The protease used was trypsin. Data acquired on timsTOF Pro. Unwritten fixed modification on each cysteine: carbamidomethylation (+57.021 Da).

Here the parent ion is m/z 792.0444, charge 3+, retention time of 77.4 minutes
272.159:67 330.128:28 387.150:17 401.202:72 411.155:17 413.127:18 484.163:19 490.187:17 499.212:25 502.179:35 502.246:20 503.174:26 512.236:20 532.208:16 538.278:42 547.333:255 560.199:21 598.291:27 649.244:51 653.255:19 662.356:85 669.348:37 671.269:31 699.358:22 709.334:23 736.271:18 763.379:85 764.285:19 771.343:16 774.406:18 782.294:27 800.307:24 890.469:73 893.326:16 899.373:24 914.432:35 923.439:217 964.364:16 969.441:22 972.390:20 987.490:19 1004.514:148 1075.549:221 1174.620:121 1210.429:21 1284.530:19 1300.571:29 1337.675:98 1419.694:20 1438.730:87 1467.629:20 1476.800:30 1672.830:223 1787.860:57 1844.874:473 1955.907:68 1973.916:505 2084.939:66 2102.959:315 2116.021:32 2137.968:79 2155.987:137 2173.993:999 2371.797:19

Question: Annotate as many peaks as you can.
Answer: 547.333 -> y4 | 662.356 -> y5 | 890.469 -> y7 | 1004.514 -> y8 | 1075.549 -> y9 | 538.278 -> y9++ | 1174.620 -> y10 | 1337.675 -> y11 | 669.348 -> y11++ | 1438.730 -> y12 | 763.379 -> y13++ | 1672.830 -> y14 | 1787.860 -> y15 | 1844.874 -> y16 | 1973.916 -> y17 | 2102.959 -> y18 | 2173.993 -> y19 | 272.159 -> b3 | 401.202 -> b4 | 987.490 -> y8-NH3 | 914.432 -> y16-NH3++ | 1955.907 -> y17-H2O | 2084.939 -> y18-H2O | 2155.987 -> y19-H2O | 512.236 -> b5-H2O | 1467.629 -> b14-NH3 | 330.128 -> internal AEE | 387.150 -> internal AEEG

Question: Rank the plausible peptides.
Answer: SIAEEGDFSTYVANVEDPFKR
Confidence: firm

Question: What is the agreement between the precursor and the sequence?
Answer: Error in ppm: -0.5 (calculated m/z 792.0448).

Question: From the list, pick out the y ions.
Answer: y4, y5, y7, y8, y9, y10, y11, y12, y13, y14, y15, y16, y17, y18 and y19.